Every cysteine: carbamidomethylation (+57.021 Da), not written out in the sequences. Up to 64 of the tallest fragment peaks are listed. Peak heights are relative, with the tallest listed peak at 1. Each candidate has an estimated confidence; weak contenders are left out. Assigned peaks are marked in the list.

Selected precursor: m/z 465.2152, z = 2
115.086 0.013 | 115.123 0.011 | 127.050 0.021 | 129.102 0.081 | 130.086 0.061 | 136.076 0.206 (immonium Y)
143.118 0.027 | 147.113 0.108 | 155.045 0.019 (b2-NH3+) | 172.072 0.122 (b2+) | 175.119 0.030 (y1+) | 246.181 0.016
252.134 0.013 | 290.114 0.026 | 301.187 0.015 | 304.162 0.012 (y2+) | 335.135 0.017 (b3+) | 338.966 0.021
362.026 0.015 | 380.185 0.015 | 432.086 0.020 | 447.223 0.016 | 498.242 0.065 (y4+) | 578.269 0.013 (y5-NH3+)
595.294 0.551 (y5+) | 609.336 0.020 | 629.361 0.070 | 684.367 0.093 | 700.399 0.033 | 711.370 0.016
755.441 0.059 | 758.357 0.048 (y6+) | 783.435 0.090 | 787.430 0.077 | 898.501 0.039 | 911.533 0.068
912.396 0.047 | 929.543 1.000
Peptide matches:
1. GNYPGHER (0.99)
PTMs: none
Calculated monoisotopic mass: 928.4151 Da
Matched intensity: 34%

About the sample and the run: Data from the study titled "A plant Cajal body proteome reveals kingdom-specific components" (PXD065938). This one is from Nicotiana benthamiana. The sample: material: leaf nuclear fractions and isolated Cajal bodies; extract: fluorescence-activated sorted nuclei and particles, crosslink reversed; method: label-free, Orbitrap Exploris 480, top20 HCD; pooled peak list. Digestion was done with trypsin. Multiply charged fragments may be listed at their singly charged m/z, since the data were charge-deconvoluted.